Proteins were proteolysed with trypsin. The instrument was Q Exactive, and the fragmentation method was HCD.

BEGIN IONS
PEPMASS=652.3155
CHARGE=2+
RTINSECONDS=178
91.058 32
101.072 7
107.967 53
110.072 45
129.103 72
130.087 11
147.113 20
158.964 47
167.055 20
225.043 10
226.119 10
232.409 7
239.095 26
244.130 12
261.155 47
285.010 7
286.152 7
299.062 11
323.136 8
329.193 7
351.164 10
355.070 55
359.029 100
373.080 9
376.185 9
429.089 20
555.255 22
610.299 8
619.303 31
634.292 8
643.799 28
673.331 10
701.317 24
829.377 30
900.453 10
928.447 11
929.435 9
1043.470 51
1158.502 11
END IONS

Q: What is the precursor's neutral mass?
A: A neutral mass of 1302.616 Da follows from (m/z − 1.00728) × 2.

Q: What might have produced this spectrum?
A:
  RESGAAEQVDNK | 99%

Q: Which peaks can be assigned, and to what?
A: y1 (147.113), y2 (261.155), y3 (376.185), b2 (286.152), b7 (701.317), b7++ (351.164), b8 (829.377), b9 (928.447), b10 (1043.470), y1-H2O (129.103), y1-NH3 (130.087), y2-NH3 (244.130), b6-NH3 (555.255), a9 (900.453), p-NH3++ (643.799), Imm-Q (101.072)

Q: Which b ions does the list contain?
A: b2, b7, b8, b9 and b10.

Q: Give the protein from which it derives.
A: Rabankyrin-5 (ANKFY1, Q9P2R3), residues 859 to 870.

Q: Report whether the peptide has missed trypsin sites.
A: 1, C-terminal to R1.